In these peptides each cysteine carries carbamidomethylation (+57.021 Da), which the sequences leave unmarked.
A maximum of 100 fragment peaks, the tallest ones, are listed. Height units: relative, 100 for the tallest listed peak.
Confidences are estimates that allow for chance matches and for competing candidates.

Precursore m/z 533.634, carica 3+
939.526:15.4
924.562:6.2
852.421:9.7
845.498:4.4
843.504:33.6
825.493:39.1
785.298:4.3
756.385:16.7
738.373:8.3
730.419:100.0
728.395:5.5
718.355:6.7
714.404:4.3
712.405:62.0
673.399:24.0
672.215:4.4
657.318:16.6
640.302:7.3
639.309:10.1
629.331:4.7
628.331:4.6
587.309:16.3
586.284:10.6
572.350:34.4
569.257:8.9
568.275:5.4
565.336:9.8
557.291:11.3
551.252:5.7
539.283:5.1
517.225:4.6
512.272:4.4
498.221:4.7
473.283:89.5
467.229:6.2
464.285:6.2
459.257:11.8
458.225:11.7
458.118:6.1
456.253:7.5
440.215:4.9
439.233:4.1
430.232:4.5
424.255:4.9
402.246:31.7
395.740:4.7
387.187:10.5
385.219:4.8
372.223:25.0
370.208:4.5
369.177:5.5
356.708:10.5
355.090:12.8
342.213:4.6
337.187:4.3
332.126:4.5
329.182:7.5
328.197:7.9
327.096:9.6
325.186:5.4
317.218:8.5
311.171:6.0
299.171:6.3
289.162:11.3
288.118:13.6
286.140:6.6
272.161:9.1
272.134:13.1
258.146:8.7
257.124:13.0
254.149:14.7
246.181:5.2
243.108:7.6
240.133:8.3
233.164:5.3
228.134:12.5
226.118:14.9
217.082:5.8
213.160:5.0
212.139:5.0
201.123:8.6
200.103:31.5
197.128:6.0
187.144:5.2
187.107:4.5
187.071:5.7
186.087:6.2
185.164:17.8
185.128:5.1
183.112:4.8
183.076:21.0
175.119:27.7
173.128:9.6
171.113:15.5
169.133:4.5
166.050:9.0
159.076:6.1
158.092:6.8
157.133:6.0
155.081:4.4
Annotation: 175.119: y1; 289.162: y2; 402.246: y3; 473.283: y4; 572.350: y5; 673.399: y6; 730.419: y7; 843.504: y8; 200.103: b2; 257.124: b3; 370.208: b4; 586.284: b6; 657.318: b7; 756.385: b8; 158.092: y1-NH3; 272.134: y2-NH3; 385.219: y3-NH3; 456.253: y4-NH3; 328.197: y6-H2O^2; 712.405: y7-H2O; 356.708: y7-H2O^2; 825.493: y8-H2O; 924.562: y9-H2O; 183.076: b2-NH3; 568.275: b6-H2O; 569.257: b6-NH3; 639.309: b7-H2O; 738.373: b8-H2O; 342.213: a4; 728.395: a8; 157.133: internal AL-CO; 159.076: internal GT; 171.113: internal GL; 173.128: internal TV-CO; 183.112: internal TV-H2O; 185.128: internal AL; 185.164: internal VL-CO; 187.071: internal DA; 201.123: internal TV; 213.160: internal VL; 217.082: internal TD; 228.134: internal LN; 240.133: internal GTV-H2O; 254.149: internal GLT-H2O; 258.146: internal GTV; 272.161: internal GLT; 286.140: internal DAV; 288.118: internal TDA; 299.171: internal QGL; 329.182: internal GTVA; 387.187: internal GLTD
Suggested sequence: AQGLTDAVLGTVALNR
Probability: 99%
Modifications: none
Formula: C68H119N21O23
Protein match: RDD family protein (SPO2568, Q5LQC4)
Protein positions: 126-141
Species: Ruegeria pomeroyi
Measured neutral mass: 1597.880 Da
Order taken from the database: A1-Q2, T5-D6
Another precursor seems to contribute: GAGGLFTFAVK, 2+, precursor 534.30. Ions: 186.087: b3; 243.108: b4; 246.181: y2; 317.218: y3; 464.285: y4; 565.336: y5; 939.526: y9

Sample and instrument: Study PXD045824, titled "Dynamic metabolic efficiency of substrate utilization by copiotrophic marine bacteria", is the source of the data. Organisms in this study: Alteromonas macleodii and Ruegeria pomeroyi DSS-3. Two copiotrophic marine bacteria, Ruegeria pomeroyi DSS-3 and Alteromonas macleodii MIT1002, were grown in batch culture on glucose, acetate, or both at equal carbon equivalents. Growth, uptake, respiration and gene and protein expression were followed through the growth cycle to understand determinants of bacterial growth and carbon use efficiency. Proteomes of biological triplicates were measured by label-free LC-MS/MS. Conditions of this sample: strain: DSS-3; material: cells; medium: acetate. Peptides were produced with trypsin as the protease. The measurements were made on Orbitrap Fusion.